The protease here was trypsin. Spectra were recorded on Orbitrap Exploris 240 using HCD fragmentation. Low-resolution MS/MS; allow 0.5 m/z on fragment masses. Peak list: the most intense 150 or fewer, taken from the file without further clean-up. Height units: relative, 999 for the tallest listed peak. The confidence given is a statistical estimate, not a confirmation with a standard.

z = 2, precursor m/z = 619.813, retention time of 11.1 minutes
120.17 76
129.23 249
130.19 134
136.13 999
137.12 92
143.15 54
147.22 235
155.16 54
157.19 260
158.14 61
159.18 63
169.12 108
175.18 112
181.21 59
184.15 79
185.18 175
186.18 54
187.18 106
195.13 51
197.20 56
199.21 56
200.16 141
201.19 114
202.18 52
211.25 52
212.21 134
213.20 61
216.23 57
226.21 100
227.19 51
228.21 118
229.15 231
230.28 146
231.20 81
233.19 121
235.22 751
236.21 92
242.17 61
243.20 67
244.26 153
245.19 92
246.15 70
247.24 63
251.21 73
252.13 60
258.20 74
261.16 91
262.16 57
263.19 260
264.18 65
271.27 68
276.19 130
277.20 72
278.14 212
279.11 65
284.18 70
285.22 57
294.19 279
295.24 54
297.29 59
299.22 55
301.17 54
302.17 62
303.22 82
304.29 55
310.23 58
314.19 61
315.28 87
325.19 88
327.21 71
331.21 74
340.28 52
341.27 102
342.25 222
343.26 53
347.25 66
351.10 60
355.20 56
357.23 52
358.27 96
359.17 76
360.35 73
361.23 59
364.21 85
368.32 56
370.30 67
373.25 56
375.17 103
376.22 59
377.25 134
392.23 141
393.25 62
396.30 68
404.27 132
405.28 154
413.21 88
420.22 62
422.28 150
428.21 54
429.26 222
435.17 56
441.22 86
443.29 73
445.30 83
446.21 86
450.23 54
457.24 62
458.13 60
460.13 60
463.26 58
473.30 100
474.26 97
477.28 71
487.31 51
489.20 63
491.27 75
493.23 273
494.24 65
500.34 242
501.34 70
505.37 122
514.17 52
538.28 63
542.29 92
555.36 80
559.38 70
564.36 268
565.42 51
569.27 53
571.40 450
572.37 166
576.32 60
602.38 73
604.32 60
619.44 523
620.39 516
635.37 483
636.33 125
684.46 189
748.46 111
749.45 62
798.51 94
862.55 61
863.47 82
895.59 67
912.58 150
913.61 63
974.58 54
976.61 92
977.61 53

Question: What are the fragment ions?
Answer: 136.13 imm Y; 147.22 y1; 235.22 a2; 263.19 b2; 276.19 y2-H2O; 294.19 y2; 377.25 b3; 404.27 y3-H2O; 405.28 y3-NH3; 422.28 y3; 463.26 a4; 473.30 b4-H2O; 491.27 b4; 493.23 y4; 494.24 y4 13C; 564.36 y5; 565.42 y5 13C; 604.32 b5; 635.37 y6; 636.33 y6 13C; 748.46 y7; 749.45 y7 13C; 862.55 y8; 976.61 y9; 977.61 y9 13C

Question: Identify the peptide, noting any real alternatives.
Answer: {"VYNNLAAAQM[Oxidation]K": "99%"}

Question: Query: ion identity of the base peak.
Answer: The signal at m/z 136.13 is annotated imm Y: the immonium ion of tyrosine.

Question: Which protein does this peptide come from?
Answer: peptidylprolyl isomerase (LOC550701, A0A7M7MQV9), residues 241 to 251.

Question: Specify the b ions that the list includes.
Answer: b2, b3, b4 and b5.